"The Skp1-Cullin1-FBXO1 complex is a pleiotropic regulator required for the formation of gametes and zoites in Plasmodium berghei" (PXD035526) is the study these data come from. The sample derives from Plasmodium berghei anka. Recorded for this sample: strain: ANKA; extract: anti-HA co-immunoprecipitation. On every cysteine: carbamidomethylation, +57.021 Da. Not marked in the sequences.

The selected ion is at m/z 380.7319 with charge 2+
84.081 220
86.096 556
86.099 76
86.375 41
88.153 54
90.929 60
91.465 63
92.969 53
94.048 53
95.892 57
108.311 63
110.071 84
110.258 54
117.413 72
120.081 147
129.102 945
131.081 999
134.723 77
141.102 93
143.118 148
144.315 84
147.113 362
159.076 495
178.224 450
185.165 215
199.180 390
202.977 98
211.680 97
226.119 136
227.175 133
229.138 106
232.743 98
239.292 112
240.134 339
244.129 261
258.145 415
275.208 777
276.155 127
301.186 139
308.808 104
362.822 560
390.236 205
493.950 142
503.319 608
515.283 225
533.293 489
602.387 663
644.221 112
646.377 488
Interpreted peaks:
y1 +K: 147.113
y2 +K: 275.208
y3 +N(deam): 390.236
y4 +L: 503.319
y5 +V: 602.387
b2 +GT: 159.076
b3 +V: 258.145
y1-H2O: 129.102
b3-H2O: 240.134
a2: 131.081
int(N(deam)K): 244.129
imm K-NH3: 84.081
imm L/I: 86.096
Peptide candidates: {"GTVLN(deam)KK": "high, 99%"}
Modifications: deamidation on N5; Formula: C33H61N9O11; Calculated mass: 759.4491 Da; Share of listed intensity explained: 55%; Bonds covered: 5 of 6